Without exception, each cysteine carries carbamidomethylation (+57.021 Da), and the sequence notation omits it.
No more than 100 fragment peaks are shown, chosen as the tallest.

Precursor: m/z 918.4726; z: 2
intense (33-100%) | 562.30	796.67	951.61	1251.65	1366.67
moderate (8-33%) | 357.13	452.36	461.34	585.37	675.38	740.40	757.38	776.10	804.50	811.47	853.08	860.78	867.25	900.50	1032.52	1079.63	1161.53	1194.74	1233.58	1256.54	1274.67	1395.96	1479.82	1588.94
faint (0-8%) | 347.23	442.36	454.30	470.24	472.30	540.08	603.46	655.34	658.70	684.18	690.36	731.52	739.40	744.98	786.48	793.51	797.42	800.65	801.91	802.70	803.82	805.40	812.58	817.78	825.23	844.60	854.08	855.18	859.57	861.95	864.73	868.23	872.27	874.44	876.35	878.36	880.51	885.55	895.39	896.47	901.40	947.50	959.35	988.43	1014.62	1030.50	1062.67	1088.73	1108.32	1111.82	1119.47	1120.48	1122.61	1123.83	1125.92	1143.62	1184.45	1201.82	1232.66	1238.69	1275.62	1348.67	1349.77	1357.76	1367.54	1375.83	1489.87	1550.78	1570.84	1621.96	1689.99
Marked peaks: 347.23 [y3] | 461.34 [y4] | 562.30 [y5] | 675.38 [y6] | 804.50 [y7] | 951.61 [y8] | 1079.63 [y9] | 1194.74 [y10] | 1251.65 [y11] | 1366.67 [y12] | 1479.82 [y13] | 1550.78 [y14] | 776.10 [y14^2] | 1621.96 [y15] | 811.47 [y15^2] | 357.13 [b4] | 470.24 [b5] | 585.37 [b6] | 757.38 [b8] | 885.55 [b9] | 1032.52 [b10] | 1161.53 [b11] | 1274.67 [b12] | 1375.83 [b13] | 1489.87 [b14] | 1588.94 [b15] | 1689.99 [b16] | 786.48 [y7-H2O] | 1062.67 [y9-NH3] | 1233.58 [y11-H2O] | 1348.67 [y12-H2O] | 853.08 [y16-H2O^2] | 452.36 [b5-H2O] | 739.40 [b8-H2O] | 1014.62 [b10-H2O] | 1143.62 [b11-H2O] | 1256.54 [b12-H2O] | 1357.76 [b13-H2O] | 1570.84 [b15-H2O] | 442.36 [a5] | 740.40 [y13^2 or b8-NH3] | 805.40 [y7 M+1] | 1275.62 [b12 M+1] | 1349.77 [y12-H2O M+1] | 1367.54 [y12 M+1]
Putative peptide: ITAALDGDQFEITNVTK
P(correct): 0.99
Modified residues: none
Molecular formula: C80H130N20O29
Theoretical neutral mass: 1834.9313 Da
Intensity explained: 68%
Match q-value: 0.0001
Protein match: DNA topoisomerase 1 (topA, Q99UM1)
Order taken from the database: I1-T2

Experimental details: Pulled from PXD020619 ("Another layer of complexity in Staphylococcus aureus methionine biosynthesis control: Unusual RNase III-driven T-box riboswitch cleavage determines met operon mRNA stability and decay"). Material from Staphylococcus aureus subsp. aureus str. Newman was analysed. Proteolysis: trypsin. Ion dissociation was performed by CID. Expect fragment mass errors of up to 0.5 m/z.